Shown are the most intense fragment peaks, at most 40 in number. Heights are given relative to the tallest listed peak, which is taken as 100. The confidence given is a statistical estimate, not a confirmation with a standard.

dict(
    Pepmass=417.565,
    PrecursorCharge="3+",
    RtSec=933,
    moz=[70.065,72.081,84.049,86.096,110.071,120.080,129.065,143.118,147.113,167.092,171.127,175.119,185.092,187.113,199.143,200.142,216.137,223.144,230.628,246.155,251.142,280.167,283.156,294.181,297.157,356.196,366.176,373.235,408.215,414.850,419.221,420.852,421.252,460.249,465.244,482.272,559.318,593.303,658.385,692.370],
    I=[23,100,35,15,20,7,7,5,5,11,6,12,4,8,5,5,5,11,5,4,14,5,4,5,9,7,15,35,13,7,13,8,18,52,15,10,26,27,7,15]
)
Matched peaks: y1 +R at 175.12 | y3(2+) +PT at 187.11 | y4 +S at 460.25 | y4(2+) at 230.63 | y5 +V at 559.32 | y5(2+) at 280.17 | y6 +V at 658.39 | b3 +HID at 366.18 | b4 +V at 465.24 | b5 +Q at 593.30 | b5(2+) at 297.16 | b6 +V at 692.37 | y3-NH3 at 356.20 | int(SP) at 185.09 | int(VV) at 199.14 | immonium P at 70.07 | immonium V at 72.08 | immonium L/I at 86.10 | immonium H at 110.07
What it could be:
  HIDVQVVSPTR (almost certain)
Modifications: none
Share of listed intensity explained: 62%
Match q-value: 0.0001
Protein's organism: Pseudomonas taiwanensis
Residues whose order the peaks leave open: H1-D3, P9-T10

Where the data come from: Sampled organism(s): Pseudomonas taiwanensis. Cells sampled at OD600 0.5, 2.5 and after glucose depletion; proteins extracted from biomass and prepared for shotgun proteomics by a published protocol; LC-MS on an Agilent 6550 iFunnel Q-TOF. Proteolysis: trypsin. Mass spectrometer: 6550 iFunnel Q-TOF LC/MS.